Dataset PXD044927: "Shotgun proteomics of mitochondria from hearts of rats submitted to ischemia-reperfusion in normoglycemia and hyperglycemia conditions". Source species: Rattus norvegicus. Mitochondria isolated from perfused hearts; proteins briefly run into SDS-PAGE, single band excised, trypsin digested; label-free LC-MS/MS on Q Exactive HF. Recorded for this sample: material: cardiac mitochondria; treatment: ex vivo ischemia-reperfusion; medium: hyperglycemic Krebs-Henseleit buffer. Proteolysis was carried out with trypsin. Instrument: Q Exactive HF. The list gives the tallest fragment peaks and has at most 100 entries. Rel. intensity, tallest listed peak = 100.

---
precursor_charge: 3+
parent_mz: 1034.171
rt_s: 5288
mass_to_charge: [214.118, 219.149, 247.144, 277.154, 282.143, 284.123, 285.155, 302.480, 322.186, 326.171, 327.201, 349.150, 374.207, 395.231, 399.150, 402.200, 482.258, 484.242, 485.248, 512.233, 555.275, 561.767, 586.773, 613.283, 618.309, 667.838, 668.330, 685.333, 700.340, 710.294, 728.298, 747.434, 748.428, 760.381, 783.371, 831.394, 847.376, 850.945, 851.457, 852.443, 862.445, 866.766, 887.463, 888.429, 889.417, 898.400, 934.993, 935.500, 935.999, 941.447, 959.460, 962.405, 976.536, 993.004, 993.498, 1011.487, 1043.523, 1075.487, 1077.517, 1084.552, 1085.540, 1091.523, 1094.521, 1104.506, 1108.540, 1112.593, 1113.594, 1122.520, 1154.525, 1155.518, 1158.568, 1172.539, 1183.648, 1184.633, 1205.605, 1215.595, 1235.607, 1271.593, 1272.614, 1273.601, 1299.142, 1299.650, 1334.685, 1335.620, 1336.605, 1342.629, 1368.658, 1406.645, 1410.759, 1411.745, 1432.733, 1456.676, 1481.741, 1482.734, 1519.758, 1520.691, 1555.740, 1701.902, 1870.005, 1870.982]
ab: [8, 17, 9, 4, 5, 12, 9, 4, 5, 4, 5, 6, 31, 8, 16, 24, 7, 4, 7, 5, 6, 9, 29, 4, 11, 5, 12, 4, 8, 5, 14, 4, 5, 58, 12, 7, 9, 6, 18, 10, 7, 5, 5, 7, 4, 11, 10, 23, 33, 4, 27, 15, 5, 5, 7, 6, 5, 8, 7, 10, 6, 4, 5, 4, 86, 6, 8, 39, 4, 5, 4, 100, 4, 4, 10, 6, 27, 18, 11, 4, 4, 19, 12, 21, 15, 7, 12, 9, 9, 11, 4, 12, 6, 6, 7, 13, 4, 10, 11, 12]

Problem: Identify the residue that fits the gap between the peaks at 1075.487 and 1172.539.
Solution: Gap of 97.052 observed, consistent with residue mass 97.053 for proline (P).

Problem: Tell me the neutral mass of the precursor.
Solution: It comes to 3099.491 Da, via (m/z − 1.00728) × 3.

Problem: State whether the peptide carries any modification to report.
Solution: Modified: yes (oxidation on M21).

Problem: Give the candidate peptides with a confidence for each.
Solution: FVPPSLSWYGAYLVNAYPLDM[Oxidation]SQYFR
Conf.: 0.99
Runners-up: n/a

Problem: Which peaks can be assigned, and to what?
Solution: 219.15 is a2, 247.14 is b2, 282.14 is int(PPS), 285.16 is int(VNA), 322.19 is y2, 326.17 is int(PLD), 327.20 is int(LVN), 349.15 is int(NAY), 374.21 is int(YPL), 395.23 is int(PPSL), 482.26 is int(PPSLS), 485.25 is y3, 586.77 is y9++, 700.34 is y5, 847.38 is y6, 898.40 is y7-CH4SO, 962.41 is y7, 1011.49 is y8-CH4SO, 1075.49 is y8, 1108.54 is y9-CH4SO, 1154.53 is y9-H2O, 1155.52 is y9-NH3, 1172.54 is y9, 1205.61 is b11, 1335.62 is y10, 1368.66 is b12, 1406.65 is y11, 1456.68 is y12-CH4SO, 1481.74 is b13, 1482.73 is b13 M+1, 1520.69 is y12